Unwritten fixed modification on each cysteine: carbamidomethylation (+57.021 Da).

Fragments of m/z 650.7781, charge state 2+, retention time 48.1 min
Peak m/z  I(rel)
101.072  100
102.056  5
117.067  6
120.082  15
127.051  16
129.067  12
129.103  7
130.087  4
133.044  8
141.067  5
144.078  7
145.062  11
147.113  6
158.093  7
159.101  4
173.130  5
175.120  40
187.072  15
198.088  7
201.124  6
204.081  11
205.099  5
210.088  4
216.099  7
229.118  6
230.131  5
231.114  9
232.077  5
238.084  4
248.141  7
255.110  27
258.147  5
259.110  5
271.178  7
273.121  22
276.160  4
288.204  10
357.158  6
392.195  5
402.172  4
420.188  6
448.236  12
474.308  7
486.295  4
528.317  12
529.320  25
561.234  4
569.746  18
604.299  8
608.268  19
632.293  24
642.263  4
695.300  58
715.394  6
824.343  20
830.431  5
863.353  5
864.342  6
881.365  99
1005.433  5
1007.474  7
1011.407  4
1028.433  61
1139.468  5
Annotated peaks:
- 101.072: Imm-Q
- 117.067: a2
- 120.082: Imm-F
- 127.051: b2-H2O
- 133.044: Imm-C(cam)
- 145.062: b2
- 158.093: y1-NH3
- 175.120: y1
- 187.072: int(GQ[Deamidated])
- 198.088: int(SQ-H2O)
- 205.099: int(FG)
- 216.099: int(SQ)
- 255.110: b3-H2O
- 271.178: y2-NH3
- 273.121: b3
- 288.204: y2
- 392.195: a4
- 420.188: b4
- 448.236: y3
- 569.746: y9-H2O++
- 608.268: y4
- 642.263: prec-NH3++
- 695.300: y5
- 824.343: y6
- 863.353: y7-H2O
- 864.342: y7-NH3
- 881.365: y7
- 1011.407: y8-NH3
- 1028.433: y8
- 1139.468: y9-NH3
Call: GSQFGQ[Deamidated]SCCLR - near certain
Mods: deamidation on Q6
Molecular formula: C51H81N17O19S2
Mass error: +6.2 ppm
Backbone bonds with an ion: 9 of 10
Source protein: Bifunctional glutamate/proline--tRNA ligase (EPRS1, P07814)
Protein positions: 329-339
Measured neutral mass: 1299.542 Da

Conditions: Species sampled: Homo sapiens. Proteomic profiling of purified human hepatocytes and the HepG2 hepatoma cell line. Runs appear to include lysate (L) and trypsin-digest (T) preparations across several sample batches. The peptides result from digestion with trypsin. The peptide ions were fragmented by HCD.